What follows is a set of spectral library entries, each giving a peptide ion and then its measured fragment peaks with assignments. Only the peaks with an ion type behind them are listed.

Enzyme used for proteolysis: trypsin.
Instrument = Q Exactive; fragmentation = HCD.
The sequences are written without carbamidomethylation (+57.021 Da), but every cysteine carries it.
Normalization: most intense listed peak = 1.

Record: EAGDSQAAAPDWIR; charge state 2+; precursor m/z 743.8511
173.05:0.10 GD internal
173.09:0.15 a2
175.12:0.48 y1
183.08:0.20 b2-18
201.09:0.11 b2
216.10:0.16 SQ internal
288.20:0.08 y2
355.12:0.30 b4-18
442.15:0.22 b5-18
474.28:0.47 y3
641.25:0.17 b7-18
669.33:0.09 y5-17
686.36:1.00 y5
757.40:0.76 y6
828.43:0.93 y7
899.47:0.81 y8
1010.50:0.11 y9-17
1027.53:0.25 y9
1114.56:0.22 y10
Certainty: 0.99